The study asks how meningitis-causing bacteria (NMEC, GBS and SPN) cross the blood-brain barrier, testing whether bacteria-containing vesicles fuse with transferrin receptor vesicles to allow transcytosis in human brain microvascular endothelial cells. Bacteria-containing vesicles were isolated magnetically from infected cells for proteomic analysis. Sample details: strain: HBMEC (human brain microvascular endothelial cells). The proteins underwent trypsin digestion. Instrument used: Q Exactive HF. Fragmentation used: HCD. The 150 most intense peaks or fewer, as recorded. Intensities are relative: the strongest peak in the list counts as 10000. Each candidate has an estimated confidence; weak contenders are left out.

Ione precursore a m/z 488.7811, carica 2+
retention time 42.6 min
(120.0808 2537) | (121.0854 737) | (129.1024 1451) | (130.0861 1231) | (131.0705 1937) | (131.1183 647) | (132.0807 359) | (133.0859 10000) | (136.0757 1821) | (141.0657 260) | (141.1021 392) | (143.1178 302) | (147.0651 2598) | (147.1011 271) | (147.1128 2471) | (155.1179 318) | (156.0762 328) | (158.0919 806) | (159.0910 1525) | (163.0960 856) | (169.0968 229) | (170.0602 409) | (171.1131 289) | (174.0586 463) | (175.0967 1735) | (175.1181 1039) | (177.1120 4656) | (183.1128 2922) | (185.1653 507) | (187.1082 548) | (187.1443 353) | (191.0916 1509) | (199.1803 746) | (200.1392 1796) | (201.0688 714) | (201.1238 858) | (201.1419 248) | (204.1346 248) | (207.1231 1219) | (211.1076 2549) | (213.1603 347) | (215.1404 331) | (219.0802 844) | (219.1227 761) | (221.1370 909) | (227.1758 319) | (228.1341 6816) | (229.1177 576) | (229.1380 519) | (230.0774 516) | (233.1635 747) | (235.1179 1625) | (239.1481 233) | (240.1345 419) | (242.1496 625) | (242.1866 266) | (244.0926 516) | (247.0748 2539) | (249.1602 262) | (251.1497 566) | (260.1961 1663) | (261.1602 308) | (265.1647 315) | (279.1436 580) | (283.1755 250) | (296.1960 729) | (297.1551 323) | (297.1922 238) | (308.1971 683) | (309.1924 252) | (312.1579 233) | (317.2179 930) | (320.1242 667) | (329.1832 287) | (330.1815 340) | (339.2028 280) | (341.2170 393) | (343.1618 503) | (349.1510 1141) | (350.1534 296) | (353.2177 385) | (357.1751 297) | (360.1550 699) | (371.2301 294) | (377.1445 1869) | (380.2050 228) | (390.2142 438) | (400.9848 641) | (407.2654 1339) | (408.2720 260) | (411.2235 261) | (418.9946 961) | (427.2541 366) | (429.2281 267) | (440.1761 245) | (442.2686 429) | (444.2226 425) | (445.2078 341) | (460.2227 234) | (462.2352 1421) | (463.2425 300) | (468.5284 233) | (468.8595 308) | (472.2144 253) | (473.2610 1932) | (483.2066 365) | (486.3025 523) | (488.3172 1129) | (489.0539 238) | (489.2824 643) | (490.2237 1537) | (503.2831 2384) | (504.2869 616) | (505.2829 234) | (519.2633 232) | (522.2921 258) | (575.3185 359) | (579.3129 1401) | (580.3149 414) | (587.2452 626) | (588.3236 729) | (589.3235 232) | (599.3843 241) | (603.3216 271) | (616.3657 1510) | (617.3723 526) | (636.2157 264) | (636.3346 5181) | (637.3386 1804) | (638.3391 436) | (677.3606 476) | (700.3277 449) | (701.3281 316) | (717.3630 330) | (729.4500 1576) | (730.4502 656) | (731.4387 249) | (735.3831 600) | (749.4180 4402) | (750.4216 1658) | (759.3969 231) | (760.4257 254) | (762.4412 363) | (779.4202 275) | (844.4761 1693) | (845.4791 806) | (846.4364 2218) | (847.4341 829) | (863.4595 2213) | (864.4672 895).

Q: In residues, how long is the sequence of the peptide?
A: It has 9 residues.

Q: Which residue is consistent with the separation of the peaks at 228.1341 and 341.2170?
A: Spacing 113.0829 -> leucine or isoleucine (L/I), residue mass 113.0841.

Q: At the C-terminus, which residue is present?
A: Lysine, written K.

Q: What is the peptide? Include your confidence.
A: {"LNLGGDFIK": "probable, 90%"}

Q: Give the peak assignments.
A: 120.0808 is immonium F; 129.1024 is y1-H2O; 130.0861 is y1-NH3; 147.1128 is y1; 200.1392 is a2; 201.1419 is a2 isotope; 211.1076 is b2-NH3; 228.1341 is b2; 229.1380 is b2 isotope; 230.0774 is internal-GGD; 242.1866 is y2-H2O; 260.1961 is y2; 320.1242 is internal-GDF; 341.2170 is b3; 343.1618 is internal-LGGD; 377.1445 is internal-GGDF; 407.2654 is y3; 408.2720 is y3 isotope; 522.2921 is y4; 579.3129 is y5; 580.3149 is y5 isotope; 636.3346 is y6; 637.3386 is y6 isotope; 638.3391 is y6 2nd isotope; 700.3277 is b7-NH3; 701.3281 is b7-NH3 isotope; 717.3630 is b7; 749.4180 is y7; 750.4216 is y7 isotope; 846.4364 is y8-NH3; 847.4341 is y8-NH3 isotope; 863.4595 is y8; 864.4672 is y8 isotope

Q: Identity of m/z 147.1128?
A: The ion y1 gives the peak at m/z 147.1128; it corresponds to the last residue (K), charge 1+.